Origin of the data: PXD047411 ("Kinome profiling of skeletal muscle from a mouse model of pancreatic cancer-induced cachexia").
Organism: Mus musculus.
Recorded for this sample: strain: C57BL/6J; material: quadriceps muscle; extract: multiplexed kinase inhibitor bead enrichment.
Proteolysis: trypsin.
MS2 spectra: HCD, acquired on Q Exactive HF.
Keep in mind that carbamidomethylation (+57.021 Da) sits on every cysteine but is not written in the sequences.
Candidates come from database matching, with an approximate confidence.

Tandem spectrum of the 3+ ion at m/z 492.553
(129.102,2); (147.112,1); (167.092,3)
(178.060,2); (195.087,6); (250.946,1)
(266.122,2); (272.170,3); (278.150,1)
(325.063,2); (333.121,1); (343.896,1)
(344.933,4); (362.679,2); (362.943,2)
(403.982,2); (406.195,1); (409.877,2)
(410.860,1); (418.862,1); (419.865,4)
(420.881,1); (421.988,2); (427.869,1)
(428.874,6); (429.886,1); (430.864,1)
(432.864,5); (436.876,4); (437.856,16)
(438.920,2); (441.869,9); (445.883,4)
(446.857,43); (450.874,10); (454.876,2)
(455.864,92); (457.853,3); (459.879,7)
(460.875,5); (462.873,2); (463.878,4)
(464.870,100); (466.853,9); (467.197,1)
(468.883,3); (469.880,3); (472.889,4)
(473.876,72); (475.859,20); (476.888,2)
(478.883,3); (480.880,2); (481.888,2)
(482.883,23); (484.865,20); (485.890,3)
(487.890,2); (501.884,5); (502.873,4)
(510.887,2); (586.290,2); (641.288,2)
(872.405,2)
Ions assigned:
147.112 → y1
278.150 → y2
872.405 → y7
641.288 → y12^2
195.087 → b2
266.122 → b3
467.197 → b6
129.102 → y1-18
167.092 → a2
Best candidate: GHAGGSHSNQHQMK
Conf.: 90%
Modifications: none; Explained intensity: 4%; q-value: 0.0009; Source protein: Dystrobrevin alpha (Dtna, Q9D2N4); Protein positions: 274-287; Measured neutral mass: 1474.637 Da